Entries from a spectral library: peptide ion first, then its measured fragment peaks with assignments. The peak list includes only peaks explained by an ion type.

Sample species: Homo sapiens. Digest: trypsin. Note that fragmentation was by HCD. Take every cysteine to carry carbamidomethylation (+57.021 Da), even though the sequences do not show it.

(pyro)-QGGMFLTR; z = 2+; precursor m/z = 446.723
120.082[18] imm. F
158.093[3] y1-NH3
161.075[3] GM-CO internal
169.063[4] b2
175.120[23] y1
189.070[2] GM internal
198.088[2] a3
215.140[2] LT internal
233.166[3] FL-CO internal
258.157[2] y2-H2O
259.141[8] y2-NH3
261.161[2] FL internal
268.664[2] y4++
276.168[63] y2
329.130[1] a4
357.124[32] b4
362.209[1] FLT internal
371.241[4] y3-H2O
372.225[2] y3-NH3
389.252[81] y3
437.716[1] parent-H2O++
476.198[6] a5
504.193[5] b5
518.310[5] y4-H2O
519.298[4] y4-NH3
536.322[100] y4
667.360[2] y5
724.385[3] y6
Probability correct: 0.99

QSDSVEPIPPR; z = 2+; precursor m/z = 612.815
158.093[7] y1-NH3
175.119[32] y1
198.088[9] b2-H2O
199.071[9] b2-NH3
216.098[8] b2
272.172[8] y2
313.115[8] b3-H2O
314.099[9] b3-NH3
352.198[21] y3-NH3
369.225[71] y3
400.146[11] b4-H2O
401.130[20] b4-NH3
499.213[6] b5-H2O
579.362[100] y5
603.810[25] parent-H2O++
628.258[11] b6-H2O
690.395[11] y6-H2O
708.404[45] y6
807.473[15] y7
894.504[23] y8
1009.532[26] y9
1096.563[19] y10
Probability correct: 0.99

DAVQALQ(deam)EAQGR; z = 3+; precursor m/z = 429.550
158.093[8] y1-NH3
159.077[36] a2
172.108[7] QA-CO internal
175.119[15] y1
187.072[33] b2
200.104[21] QA internal
215.114[5] y2-NH3
215.140[6] LQ(deam)-CO internal
228.135[29] VQ internal
232.141[41] y2
241.083[10] Q(deam)E-H2O internal
243.136[7] LQ(deam) internal
259.092[8] Q(deam)E internal
286.140[28] b3
299.172[18] AVQ internal
311.136[5] EAQ-H2O internal
313.187[5] QAL internal
329.146[4] EAQ internal
343.173[22] y3-NH3
360.200[56] y3
386.166[9] EAQG internal
414.201[24] b4
431.237[91] y4
457.240[8] a5
467.228[7] b5-H2O
468.210[9] b5-NH3
485.236[59] b5
492.250[13] y9-H2O++
542.269[22] y5-H2O
560.280[100] y5
598.320[9] b6
671.312[32] y6-H2O
689.323[92] y6
727.367[5] b7
802.406[14] y7
873.444[20] y8
Probability correct: 0.99

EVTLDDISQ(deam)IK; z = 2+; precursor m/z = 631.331
102.055[19] a1
129.102[17] y1-H2O
130.086[8] y1-NH3
147.113[20] y1
187.144[34] TL-CO internal
197.129[12] TL-H2O internal
201.123[100] a2
211.108[14] b2-H2O
215.139[24] TL internal
217.082[7] SQ(deam) internal
229.118[31] b2
243.133[8] Q(deam)I internal
260.196[14] y2
312.155[25] b3-H2O
330.167[15] b3
445.194[8] TLDD internal
476.273[23] y4
589.363[11] y5
704.383[24] y6
819.409[77] y7
932.495[27] y8
1033.541[58] y9
Probability correct: 0.99